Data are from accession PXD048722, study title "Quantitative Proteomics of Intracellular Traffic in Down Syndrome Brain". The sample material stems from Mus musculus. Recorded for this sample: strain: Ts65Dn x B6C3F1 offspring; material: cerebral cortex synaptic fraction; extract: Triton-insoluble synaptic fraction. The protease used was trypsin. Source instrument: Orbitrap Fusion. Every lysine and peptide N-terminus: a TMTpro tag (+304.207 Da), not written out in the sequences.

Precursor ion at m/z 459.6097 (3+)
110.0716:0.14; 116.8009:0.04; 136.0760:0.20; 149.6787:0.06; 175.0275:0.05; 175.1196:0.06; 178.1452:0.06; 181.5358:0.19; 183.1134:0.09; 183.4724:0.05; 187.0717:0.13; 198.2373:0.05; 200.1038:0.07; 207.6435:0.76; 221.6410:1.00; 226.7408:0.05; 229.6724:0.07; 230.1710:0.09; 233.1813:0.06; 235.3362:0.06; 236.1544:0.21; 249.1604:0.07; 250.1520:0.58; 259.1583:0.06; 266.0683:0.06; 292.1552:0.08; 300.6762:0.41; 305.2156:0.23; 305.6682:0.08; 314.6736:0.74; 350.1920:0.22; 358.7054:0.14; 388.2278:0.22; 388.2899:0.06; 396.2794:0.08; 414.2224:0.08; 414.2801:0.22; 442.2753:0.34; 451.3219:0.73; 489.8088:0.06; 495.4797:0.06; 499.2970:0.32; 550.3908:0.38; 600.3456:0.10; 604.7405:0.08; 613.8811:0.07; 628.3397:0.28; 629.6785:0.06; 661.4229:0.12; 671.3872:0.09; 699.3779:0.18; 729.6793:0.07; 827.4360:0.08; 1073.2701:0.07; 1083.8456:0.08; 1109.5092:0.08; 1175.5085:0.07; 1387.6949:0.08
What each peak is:
ion	m/z
imm(H)	110.0716
internal-GE	187.0717
internal-AQ	200.1038
b1^2+	221.6410
b2^2+	250.1520
cleaved tag	305.2156
b3-H2O^2+	305.6682
b3^2+	314.6736
b4^2+	350.1920
b5^2+	414.2224
a1	414.2801
b1	442.2753
y1	451.3219
b2	499.2970
y2	550.3908
a3	600.3456
b3	628.3397
y3-NH3	661.4229
a4	671.3872
b4	699.3779
b5	827.4360
Proposed sequence: HGEAQVK (prob. 0.99)
Mods: only the fixed ones
Molecular formula: C48[13C]14H103N13[15N]4O17
Calculated monoisotopic mass: 1375.8069 Da
Precursor mass error: +0.3 ppm
Share of listed intensity explained: 60%
Cleavages seen: 6 of 6
Source protein: Phosphoglycerate mutase 1 (Pgam1, Q9DBJ1)
Observed mass: 1375.807 Da